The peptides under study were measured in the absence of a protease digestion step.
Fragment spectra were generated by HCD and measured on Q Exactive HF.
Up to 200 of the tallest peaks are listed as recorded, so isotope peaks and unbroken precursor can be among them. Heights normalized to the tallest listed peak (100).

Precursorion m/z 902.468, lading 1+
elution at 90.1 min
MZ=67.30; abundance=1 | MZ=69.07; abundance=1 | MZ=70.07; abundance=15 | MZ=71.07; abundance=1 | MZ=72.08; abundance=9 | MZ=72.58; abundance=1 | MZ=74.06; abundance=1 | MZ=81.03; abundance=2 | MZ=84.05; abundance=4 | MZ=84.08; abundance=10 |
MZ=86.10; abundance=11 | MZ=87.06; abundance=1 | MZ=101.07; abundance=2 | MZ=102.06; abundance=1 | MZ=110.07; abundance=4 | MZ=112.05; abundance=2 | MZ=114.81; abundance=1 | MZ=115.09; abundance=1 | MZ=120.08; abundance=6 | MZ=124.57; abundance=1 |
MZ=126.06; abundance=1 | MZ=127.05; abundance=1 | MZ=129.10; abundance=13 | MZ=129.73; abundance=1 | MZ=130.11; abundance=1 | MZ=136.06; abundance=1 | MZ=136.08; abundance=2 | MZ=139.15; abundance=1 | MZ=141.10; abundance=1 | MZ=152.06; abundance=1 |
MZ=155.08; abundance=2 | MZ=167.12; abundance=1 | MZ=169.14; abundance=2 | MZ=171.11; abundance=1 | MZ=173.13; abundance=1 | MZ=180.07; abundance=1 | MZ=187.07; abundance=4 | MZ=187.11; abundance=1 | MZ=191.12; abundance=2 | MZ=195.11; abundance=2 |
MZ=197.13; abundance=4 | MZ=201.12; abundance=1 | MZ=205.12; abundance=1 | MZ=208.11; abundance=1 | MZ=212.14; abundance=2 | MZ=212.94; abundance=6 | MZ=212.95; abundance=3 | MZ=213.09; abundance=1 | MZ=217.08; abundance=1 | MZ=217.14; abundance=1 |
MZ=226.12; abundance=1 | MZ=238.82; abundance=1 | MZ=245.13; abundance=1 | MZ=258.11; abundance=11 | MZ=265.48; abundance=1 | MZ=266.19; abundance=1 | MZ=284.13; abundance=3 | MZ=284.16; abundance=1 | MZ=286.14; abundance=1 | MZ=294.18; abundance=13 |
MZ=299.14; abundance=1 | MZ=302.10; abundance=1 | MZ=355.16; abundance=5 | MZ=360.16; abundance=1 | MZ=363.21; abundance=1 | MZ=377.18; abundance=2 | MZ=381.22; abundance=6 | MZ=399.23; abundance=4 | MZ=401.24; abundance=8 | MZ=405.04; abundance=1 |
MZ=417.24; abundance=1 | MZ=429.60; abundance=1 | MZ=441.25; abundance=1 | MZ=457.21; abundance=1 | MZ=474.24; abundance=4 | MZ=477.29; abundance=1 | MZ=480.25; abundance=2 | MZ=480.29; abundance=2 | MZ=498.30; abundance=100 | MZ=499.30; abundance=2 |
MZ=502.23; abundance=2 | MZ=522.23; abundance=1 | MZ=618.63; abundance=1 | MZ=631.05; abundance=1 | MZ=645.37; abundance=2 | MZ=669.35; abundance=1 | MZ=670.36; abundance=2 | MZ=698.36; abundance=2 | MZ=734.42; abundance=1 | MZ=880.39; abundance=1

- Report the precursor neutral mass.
  A neutral mass of 901.461 Da follows from (m/z − 1.00728) × 1.

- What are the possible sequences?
  - GEAFPPVSV, probability 0.99

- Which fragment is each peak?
  205.12: y2, 401.24: y4, 498.30: y5, 645.37: y6, 187.07: b2, 258.11: b3, 502.23: b5, 698.36: b7, 187.11: y2-H2O, 480.29: y5-H2O, 474.24: a5, 670.36: a7, 167.12: internal PP-CO, 169.14: internal PV-CO, 195.11: internal PP, 197.13: internal PV, 217.14: internal FP-CO, 245.13: internal FP, 284.16: internal PVS, 294.18: internal PPV, 381.22: internal PPVS, 441.25: internal FPPV, 70.07: P immonium, 72.08: V immonium, 84.05: E-H2O immonium, 102.06: E immonium, 120.08: F immonium, 71.07: P immonium M+1, 499.30: y5 M+1

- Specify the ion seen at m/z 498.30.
  The peak at m/z 498.30 is assigned to y5, which represents the last 5 residues (PPVSV), charge 1+.

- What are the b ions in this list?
  b2, b3, b5 and b7.

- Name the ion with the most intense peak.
  The ion observed at m/z 498.30 is y5. It represents the last 5 residues (PPVSV), charge 1+.